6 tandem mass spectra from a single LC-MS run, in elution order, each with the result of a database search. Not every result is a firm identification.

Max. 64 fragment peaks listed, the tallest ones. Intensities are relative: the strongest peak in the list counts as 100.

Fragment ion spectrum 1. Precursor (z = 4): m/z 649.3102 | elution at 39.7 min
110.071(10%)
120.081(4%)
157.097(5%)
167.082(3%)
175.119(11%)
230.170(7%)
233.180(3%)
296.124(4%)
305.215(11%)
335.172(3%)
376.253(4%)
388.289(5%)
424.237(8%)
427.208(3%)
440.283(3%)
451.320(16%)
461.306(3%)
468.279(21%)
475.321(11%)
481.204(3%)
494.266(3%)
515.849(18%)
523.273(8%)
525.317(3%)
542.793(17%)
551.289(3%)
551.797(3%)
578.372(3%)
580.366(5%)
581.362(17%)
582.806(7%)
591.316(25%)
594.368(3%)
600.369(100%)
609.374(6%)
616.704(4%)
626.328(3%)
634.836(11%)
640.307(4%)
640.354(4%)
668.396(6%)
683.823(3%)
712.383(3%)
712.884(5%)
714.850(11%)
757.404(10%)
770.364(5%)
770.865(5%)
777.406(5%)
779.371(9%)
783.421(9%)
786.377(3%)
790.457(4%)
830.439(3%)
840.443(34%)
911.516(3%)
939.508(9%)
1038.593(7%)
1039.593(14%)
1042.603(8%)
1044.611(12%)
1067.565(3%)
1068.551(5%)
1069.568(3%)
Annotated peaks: y(1) +R = 175.119, y(4) +PNH = 523.273, y(7)^2 +PAR = 424.237, y(11)^2 = 640.307, y(11)^3 = 427.208, y(12)^2 +S = 683.823, b(1) +[+304.2071]-Y = 468.279, b(2) +I = 581.362, b(3) +S = 668.396, b(4) +D = 783.421, b(5) +G = 840.443, b(6) +V = 939.508, b(7) +E = 1068.551, y(7)-NH3 = 830.439, y(9)-H3PO4^2 = 494.266, y(10)-H3PO4^2 = 542.793, y(11)-H3PO4^2 = 591.316, y(12)-H3PO4^2 = 634.836, y(13)-H3PO4^2 = 714.850, y(14)-H3PO4^2 = 779.371, a(1) = 440.283, a(6) = 911.516, internal GV = 157.097, Imm-H = 110.071, intact tag = 305.215
Top candidate: [+304.2071]-YISDGVEC[+57.0215]SPPAS[+79.9663]PARPNHR (secure, 99%)
Precursor mass error: +1.8 ppm
Protein's organism: Homo sapiens
Residues whose order the peaks leave open: P10-S13, P14-R16, P17-H19

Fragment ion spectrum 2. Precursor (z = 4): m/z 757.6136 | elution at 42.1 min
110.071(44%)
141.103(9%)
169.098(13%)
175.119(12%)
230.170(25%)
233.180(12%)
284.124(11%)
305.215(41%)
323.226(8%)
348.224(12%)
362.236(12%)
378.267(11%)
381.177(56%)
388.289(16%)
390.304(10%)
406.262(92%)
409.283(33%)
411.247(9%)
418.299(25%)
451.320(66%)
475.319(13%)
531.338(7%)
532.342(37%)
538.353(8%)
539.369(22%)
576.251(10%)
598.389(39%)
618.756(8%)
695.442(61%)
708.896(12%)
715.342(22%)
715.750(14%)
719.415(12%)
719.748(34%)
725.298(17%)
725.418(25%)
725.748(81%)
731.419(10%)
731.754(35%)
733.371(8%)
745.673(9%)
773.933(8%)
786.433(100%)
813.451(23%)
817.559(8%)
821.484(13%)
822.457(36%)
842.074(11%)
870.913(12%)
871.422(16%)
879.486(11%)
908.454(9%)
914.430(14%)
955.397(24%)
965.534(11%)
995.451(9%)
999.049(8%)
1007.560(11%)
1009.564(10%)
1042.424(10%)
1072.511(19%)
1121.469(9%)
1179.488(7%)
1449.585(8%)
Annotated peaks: y(1) +K[+304.2071] = 451.320, y(2) +F = 598.389, y(3) +P = 695.442, y(3)^2 = 348.224, b(1) +[+304.2071]-T = 406.262, b(5) = 786.433, b(13)^2 = 870.913, b(14)^2 +S = 914.430, y(5)-H3PO4 = 821.484, y(5)-H3PO4^2 = 411.247, y(7)-H3PO4 = 965.534, y(14)-H3PO4^2 = 908.454, y(17)-H3PO4^2 = 1072.511, a(1) = 378.267, a(2) = 475.319, internal PAD = 284.124, internal PPAD = 381.177, Imm-H = 110.071, intact tag = 305.215, b(13)^2 iso1 = 871.422
Top candidate: [+304.2071]-TPPADPAC[+57.0215]PEREDSHGSGS[+79.9663]PFK[+304.2071] (probable, 90%)
Precursor mass error: +5.4 ppm
Protein's organism: Homo sapiens
Residues whose order the peaks leave open: P2-D5, P6-D13, H15-S19

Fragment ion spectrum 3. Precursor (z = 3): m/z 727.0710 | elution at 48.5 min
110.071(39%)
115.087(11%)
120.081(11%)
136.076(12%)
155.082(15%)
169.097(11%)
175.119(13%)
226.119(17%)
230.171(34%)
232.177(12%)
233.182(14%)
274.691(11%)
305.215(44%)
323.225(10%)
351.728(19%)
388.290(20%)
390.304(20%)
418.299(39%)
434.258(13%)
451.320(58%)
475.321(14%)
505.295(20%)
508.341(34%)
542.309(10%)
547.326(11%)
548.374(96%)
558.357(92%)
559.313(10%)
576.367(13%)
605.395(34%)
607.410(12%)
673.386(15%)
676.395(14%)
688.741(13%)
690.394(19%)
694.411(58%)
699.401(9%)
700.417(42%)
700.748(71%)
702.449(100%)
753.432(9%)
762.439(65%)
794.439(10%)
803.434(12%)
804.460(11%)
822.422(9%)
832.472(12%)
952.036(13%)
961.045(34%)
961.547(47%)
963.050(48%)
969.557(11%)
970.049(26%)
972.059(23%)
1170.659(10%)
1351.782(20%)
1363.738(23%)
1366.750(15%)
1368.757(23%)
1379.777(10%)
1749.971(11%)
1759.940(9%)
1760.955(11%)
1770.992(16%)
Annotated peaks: y(1) +K[+304.2071] = 451.320, y(2) +G = 508.341, y(3) +P = 605.395, y(4) +P = 702.449, y(4)^2 = 351.728, b(1) +[+304.2071]-I = 418.299, b(2) +G = 475.321, b(3) +T = 576.367, y(11)-H3PO4^2 = 753.432, y(13)-H3PO4^2 = 832.472, b(3)-H2O = 558.357, b(10)-H3PO4 = 1379.777, b(10)-H3PO4^2 = 690.394, a(1) = 390.304, a(3) = 548.374, precursor-H3PO4^3 = 694.411, intact tag = 305.215
Top candidate: [+304.2071]-IGTPT[+79.9663]RPC[+57.0215]PLPPGK[+304.2071] (uncertain, 50%) or [+304.2071]-IGT[+79.9663]PTRPC[+57.0215]PLPPGK[+304.2071] (uncertain, 45%)
Localization is not certain.
Protein's organism: Homo sapiens

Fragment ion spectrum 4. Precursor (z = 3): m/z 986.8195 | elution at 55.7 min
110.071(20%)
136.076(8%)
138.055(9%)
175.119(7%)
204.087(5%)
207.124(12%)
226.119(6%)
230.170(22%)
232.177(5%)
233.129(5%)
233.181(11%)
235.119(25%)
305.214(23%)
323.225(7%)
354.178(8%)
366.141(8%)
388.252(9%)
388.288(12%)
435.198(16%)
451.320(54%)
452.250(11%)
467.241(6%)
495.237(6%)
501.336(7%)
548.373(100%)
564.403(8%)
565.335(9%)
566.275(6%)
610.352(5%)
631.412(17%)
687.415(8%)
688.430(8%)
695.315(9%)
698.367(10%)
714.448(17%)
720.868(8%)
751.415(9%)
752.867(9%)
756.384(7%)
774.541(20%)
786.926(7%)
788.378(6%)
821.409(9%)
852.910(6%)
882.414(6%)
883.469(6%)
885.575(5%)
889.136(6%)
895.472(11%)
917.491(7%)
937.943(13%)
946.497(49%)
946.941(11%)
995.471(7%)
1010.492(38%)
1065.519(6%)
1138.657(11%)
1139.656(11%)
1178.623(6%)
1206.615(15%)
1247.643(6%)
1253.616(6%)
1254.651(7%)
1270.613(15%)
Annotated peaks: y(1) +K[+304.2071] = 451.320, y(2) +P = 548.373, y(8) = 1254.651, b(1) +[+304.2071]-M[+15.9949] = 452.250, b(2) +L = 565.335, b(3) +W = 751.415, b(5) +GS = 895.472, b(6) +D = 1010.492, b(8) +PY = 1270.613, b(10)^2 +PH = 752.867, b(11)^2 +A = 788.378, b(12)^2 +E = 852.910, y(3)-H3PO4 = 631.412, y(5)-H2O = 883.469, b(2)-CH4SO = 501.336, b(3)-CH4SO = 687.415, b(6)-CH4SO = 946.497, b(8)-CH4SO = 1206.615, internal PQQ = 354.178, internal PHAE = 435.198, internal PYPH = 495.237, internal PYPHA = 566.275, internal PYPHAE = 695.315, Imm-H = 110.071, Imm-Y = 136.076, intact tag = 305.214
Top candidate: [+304.2071]-M[+15.9949]LWGSDPYPHAEPQQATT[+79.9663]PK[+304.2071] (probable, 95%)
Precursor mass error: +2.9 ppm
Protein's organism: Homo sapiens
Residues whose order the peaks leave open: G4-S5, P7-Y8, P9-H10, P13-T18

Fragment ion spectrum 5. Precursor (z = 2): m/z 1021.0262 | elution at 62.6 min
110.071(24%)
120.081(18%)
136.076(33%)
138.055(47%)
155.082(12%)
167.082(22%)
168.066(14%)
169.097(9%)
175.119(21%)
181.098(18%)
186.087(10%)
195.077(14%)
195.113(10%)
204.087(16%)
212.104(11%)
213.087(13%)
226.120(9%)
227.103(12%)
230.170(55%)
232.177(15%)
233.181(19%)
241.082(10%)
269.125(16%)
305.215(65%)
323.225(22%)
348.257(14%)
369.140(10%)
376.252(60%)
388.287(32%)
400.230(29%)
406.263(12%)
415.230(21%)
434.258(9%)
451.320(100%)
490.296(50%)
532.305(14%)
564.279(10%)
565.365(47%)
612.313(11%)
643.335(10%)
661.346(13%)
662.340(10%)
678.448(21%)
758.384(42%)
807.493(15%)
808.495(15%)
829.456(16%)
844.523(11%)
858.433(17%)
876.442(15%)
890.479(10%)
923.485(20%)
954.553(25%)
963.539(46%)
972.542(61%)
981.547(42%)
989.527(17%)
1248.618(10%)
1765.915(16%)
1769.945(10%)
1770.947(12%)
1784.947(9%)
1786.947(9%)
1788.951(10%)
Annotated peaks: y(1) +K[+304.2071] = 451.320, y(2) +N = 565.365, y(3) +L = 678.448, y(4) +E = 807.493, y(5) +F = 954.553, b(1) +[+304.2071]-A = 376.252, b(3)-H3PO4 = 532.305, b(4)-H3PO4 = 661.346, b(6)-H3PO4 = 876.442, b(7)-H3PO4 = 989.527, a(1) = 348.257, Imm-F = 120.081, intact tag = 305.215, y(4) iso1 = 808.495
Top candidate: [+304.2071]-ASS[+79.9663]ESQIFELNK[+304.2071] (favoured, 65%) or [+304.2071]-ASSES[+79.9663]QIFELNK[+304.2071] (outside chance, 25%) or [+304.2071]-AS[+79.9663]SESQIFELNK[+304.2071] (outside chance, 10%)
Localization is not certain.
Protein's organism: Homo sapiens

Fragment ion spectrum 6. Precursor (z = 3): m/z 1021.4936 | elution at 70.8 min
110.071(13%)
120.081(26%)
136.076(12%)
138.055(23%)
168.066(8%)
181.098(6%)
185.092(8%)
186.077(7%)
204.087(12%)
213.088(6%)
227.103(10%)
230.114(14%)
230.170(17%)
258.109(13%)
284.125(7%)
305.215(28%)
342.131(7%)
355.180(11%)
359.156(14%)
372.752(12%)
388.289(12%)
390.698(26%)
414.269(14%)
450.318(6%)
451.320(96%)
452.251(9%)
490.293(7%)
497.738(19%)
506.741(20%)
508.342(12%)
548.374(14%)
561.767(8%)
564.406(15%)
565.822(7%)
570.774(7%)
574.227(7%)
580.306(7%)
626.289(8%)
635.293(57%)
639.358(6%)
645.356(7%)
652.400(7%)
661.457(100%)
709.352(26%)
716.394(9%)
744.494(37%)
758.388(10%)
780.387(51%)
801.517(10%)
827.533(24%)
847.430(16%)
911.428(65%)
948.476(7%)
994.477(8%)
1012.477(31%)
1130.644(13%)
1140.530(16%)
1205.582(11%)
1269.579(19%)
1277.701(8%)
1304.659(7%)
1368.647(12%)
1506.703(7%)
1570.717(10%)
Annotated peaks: y(1) +K[+304.2071] = 451.320, y(2) +I = 564.406, y(3) +P = 661.457, b(1) +[+304.2071]-M[+15.9949] = 452.251, b(2) +Q = 580.306, b(3) +E = 709.352, b(4) +A = 780.387, b(5) +M = 911.428, b(6) +T = 1012.477, b(7) +Q = 1140.530, b(8) +E = 1269.579, b(9) +V = 1368.647, b(11) +SD = 1570.717, y(4)-H3PO4 = 744.494, y(4)-H3PO4^2 = 372.752, b(3)-CH4SO = 645.356, b(4)-CH4SO = 716.394, b(5)-CH4SO = 847.430, b(6)-CH4SO = 948.476, b(8)-CH4SO = 1205.582, b(11)-CH4SO = 1506.703, internal TQ = 230.114, internal QE = 258.109, internal TQE = 359.156, Imm-F = 120.081, intact tag = 305.215
Top candidate: [+304.2071]-M[+15.9949]QEAMTQEVSDVFSDTTT[+79.9663]PIK[+304.2071] (secure, 98%)
Precursor mass error: +2.2 ppm
Protein's organism: Homo sapiens
Residues whose order the peaks leave open: S10-D11, V12-T18

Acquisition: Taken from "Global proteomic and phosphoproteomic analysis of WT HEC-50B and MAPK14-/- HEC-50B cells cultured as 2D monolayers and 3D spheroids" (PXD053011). Sample source (organism): Homo sapiens. Sample details: strain: HEC-50B; material: cells; time: 12 days culture; extract: phosphopeptides (Fe-NTA enrichment); mixed conditions: wild type and MAPK14 knockout, 2D monolayer and 3D spheroid; fraction: 3. Proteolysis was carried out with trypsin. Data were collected with HCD fragmentation on Orbitrap Exploris 480.